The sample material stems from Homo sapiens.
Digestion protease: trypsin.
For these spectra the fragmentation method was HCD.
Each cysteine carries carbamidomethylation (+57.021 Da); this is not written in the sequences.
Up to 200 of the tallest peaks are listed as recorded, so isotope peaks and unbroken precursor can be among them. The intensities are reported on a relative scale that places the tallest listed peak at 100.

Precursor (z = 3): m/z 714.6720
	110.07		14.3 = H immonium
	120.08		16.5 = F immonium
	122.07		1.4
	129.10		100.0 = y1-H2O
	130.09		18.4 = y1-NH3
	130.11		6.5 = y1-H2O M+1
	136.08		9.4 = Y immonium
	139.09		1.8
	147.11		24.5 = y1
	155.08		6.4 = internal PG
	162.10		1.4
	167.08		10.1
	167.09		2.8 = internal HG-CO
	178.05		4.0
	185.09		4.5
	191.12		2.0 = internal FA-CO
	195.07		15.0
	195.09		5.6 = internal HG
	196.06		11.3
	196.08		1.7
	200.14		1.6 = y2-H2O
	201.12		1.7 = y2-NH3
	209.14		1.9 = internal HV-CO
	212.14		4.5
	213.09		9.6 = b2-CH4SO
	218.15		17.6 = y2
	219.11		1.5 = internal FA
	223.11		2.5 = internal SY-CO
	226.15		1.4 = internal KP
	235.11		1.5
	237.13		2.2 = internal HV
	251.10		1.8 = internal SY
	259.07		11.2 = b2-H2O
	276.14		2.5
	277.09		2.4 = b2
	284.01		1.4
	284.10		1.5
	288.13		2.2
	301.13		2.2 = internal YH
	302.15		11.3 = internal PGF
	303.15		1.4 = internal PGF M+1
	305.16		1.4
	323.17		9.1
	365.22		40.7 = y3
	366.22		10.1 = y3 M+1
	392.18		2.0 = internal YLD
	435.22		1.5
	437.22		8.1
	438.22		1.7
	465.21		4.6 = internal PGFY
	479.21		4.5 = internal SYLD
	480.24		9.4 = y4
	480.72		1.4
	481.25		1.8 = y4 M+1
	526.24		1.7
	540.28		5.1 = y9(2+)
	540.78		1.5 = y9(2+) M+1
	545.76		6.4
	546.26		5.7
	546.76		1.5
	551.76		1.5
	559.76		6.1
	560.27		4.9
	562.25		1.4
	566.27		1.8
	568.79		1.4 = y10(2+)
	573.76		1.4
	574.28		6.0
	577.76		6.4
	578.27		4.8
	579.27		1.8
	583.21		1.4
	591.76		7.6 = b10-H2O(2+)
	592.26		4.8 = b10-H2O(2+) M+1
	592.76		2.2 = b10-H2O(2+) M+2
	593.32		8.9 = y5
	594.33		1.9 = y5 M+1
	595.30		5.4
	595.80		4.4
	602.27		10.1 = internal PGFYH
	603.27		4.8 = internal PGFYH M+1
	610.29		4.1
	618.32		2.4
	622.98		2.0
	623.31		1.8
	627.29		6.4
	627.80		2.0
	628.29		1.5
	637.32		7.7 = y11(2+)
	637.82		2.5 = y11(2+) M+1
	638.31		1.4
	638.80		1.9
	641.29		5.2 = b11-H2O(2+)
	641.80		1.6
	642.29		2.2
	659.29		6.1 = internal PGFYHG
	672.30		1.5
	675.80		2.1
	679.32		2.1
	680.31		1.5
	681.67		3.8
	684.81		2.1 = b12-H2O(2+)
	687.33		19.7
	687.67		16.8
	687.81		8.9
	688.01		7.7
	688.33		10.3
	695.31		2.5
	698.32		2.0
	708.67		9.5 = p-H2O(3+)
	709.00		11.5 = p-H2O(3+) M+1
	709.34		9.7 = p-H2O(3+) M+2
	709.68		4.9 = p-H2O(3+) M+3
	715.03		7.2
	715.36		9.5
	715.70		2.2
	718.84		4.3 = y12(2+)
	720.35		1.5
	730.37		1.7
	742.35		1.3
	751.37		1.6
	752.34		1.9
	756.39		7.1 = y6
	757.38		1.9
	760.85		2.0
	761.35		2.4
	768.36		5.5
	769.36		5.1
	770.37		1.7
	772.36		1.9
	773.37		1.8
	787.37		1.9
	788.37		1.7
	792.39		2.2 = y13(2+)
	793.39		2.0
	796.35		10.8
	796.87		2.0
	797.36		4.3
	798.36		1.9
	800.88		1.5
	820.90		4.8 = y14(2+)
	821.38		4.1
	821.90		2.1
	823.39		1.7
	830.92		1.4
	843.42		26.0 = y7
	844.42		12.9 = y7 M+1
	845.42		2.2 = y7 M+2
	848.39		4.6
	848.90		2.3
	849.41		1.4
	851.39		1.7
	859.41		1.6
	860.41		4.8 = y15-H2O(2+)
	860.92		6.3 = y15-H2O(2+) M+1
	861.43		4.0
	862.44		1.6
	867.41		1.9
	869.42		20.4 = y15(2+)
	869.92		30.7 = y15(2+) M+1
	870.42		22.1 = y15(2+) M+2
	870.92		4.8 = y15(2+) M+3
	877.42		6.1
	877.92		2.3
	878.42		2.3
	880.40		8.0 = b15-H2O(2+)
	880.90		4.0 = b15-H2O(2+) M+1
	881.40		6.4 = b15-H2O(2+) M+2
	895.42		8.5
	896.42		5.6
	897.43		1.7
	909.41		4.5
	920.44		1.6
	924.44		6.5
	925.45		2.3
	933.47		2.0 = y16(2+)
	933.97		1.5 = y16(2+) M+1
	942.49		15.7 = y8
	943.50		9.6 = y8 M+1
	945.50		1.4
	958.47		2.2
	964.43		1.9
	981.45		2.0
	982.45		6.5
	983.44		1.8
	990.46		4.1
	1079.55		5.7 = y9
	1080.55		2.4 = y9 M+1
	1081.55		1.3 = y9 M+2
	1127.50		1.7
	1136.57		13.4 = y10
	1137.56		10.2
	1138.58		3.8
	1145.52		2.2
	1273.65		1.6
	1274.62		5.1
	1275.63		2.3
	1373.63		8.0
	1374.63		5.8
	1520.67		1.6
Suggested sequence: EM(ox)KPGFYHGHVSYLDFAK
Match confidence: near certain, 99%
Could also be: n/a
Mods: oxidation on M2
Precursor mass error: -4.6 ppm
Explained intensity: 59%
Organism: Homo sapiens
Precursor neutral mass: 2140.994 Da
Order not fixed by the main ion series: E1-M2